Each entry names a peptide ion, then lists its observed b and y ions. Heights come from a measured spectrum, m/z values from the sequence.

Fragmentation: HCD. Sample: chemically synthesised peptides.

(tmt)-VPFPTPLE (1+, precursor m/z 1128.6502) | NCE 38
148.060 10 y1
261.145 110 y2
329.239 999 b1
358.197 879 y3
426.291 190 b2
459.245 100 y4
556.298 170 y5
573.360 320 b3
670.413 10 b4
703.366 60 y6
771.460 60 b5
800.419 60 y7

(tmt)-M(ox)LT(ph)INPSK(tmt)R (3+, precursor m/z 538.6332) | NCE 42
175.119 999 y1
266.692 110 y2(2+)
310.208 30 y3(2+)
358.734 949 y4(2+)
377.206 210 b1
415.756 350 y5(2+)
472.298 639 y6(2+)
490.290 130 b2
532.377 30 y2
716.462 180 y4
830.505 100 y5
943.589 30 y6

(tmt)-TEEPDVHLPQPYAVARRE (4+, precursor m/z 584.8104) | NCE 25
479.597 143 y12(3+)
512.620 452 y13(3+)
519.259 404 b7(2+)
575.801 238 b8(2+)
583.313 190 y15(3+)
589.303 119 b3
593.820 999 y10(2+)
650.362 309 y11(2+)
718.891 119 y12(2+)
801.383 333 b5
900.451 119 b6

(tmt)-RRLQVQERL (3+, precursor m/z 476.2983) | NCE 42
132.102 180 y1
193.639 100 b1(2+)
271.690 310 b2(2+)
288.203 410 y2
386.271 230 b1
392.261 140 b4(2+)
441.795 280 b5(2+)
505.825 230 b6(2+)
545.304 340 y4
570.346 999 b7(2+)
644.373 440 y5
772.431 390 y6
885.515 250 y7

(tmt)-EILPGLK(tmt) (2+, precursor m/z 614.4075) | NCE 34
322.221 30 y4(2+)
359.213 410 b1
376.276 180 y1
472.297 470 b2
489.360 30 y2
546.381 60 y3
585.381 669 b3
643.434 999 y4
682.434 10 b4
739.455 30 b5
756.518 160 y5
852.539 40 b6
869.602 70 y6

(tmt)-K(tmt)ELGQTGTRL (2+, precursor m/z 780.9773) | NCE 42
288.203 230 y2
389.251 100 y3
446.272 340 y4
507.821 939 b5(2+)
547.320 260 y5
558.345 679 b6(2+)
586.856 569 b7(2+)
587.428 899 b1
637.379 420 b8(2+)
715.430 689 b9(2+)
716.471 869 b2
732.400 719 y7
829.555 370 b3
845.484 999 y8
886.576 250 b4
974.527 440 y9
1014.635 420 b5
1172.704 160 b7

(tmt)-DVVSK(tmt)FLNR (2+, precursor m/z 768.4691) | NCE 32
175.119 268 y1
289.162 49 y2
345.197 305 b1
444.266 183 b2
543.334 146 b3
546.840 49 y7(2+)
549.314 61 y4
567.850 85 b6(2+)
596.374 999 y8(2+)
624.392 85 b7(2+)
630.366 49 b4
681.413 183 b8(2+)
906.572 73 y5
993.604 244 y6
1092.673 244 y7
1134.692 73 b6
1191.741 268 y8
1247.776 61 b7
1361.819 366 b8

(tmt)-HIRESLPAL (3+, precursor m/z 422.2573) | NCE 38
132.102 370 y1
203.139 20 y2
300.192 40 y3
318.711 80 b3(2+)
367.229 70 b1
383.232 110 b4(2+)
426.748 999 b5(2+)
480.313 50 b2
483.290 699 b6(2+)
531.817 470 b7(2+)
567.335 100 b8(2+)
765.457 20 b4
852.489 80 b5
965.573 80 b6

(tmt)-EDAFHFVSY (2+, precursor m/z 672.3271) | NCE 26
269.113 50 y2
368.182 10 y3
415.206 809 b5(2+)
474.240 40 b2
488.740 999 b6(2+)
515.250 20 y4
538.274 629 b7(2+)
545.277 30 b3
581.790 310 b8(2+)
652.309 30 y5
692.345 240 b4
829.404 180 b5
976.473 40 b6
1075.541 10 b7